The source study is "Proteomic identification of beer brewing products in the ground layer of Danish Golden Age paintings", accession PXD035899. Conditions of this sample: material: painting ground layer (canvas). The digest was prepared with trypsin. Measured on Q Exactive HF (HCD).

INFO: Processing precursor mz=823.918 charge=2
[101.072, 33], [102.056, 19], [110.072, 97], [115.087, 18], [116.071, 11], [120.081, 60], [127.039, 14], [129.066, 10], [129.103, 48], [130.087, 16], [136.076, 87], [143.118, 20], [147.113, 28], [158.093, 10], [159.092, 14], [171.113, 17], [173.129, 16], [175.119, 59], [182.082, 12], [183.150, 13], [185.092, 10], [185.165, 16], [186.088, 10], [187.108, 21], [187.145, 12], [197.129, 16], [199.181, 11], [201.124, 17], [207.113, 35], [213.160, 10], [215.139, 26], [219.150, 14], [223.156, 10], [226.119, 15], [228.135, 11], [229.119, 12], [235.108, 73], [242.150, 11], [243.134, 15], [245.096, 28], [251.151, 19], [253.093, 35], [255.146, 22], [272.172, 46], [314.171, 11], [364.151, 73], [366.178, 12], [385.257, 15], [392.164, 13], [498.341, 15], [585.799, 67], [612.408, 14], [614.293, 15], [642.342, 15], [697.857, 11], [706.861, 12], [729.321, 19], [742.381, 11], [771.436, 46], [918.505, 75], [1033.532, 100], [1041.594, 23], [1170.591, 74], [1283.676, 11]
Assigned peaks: y1 = 175.119; y2 = 272.172; y3 = 385.257; y4 = 498.341; y7 = 771.436; y8 = 918.505; y9 = 1033.532; y10 = 1170.591; y10^2 = 585.799; y11 = 1283.676; y11^2 = 642.342; y12^2 = 706.861; y13^2 = 742.381; b2 = 235.108; b3 = 364.151; b5 = 614.293; b6 = 729.321; y1-NH3 = 158.093; y2-NH3 = 255.146; y12-H2O^2 = 697.857; a2 = 207.113; int(EL-CO) = 215.139; int(LH-CO) = 223.156; int(EL) = 243.134; int(LH) = 251.151; int(HD) = 253.093; int(AEL) = 314.171; int(LHD) = 366.178; imm. E = 102.056; imm. H = 110.072; imm. F = 120.081; imm. Y = 136.076
Suggested sequence: YAELHDFGSEILPR (prob. 99%)
Mods: none
Molecular formula: C75H111N19O23
Theoretical neutral mass: 1645.8100 Da
Bond coverage: 11 of 13
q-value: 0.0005
Neutral mass: 1645.821 Da
Stretches of unproven order: G8-E10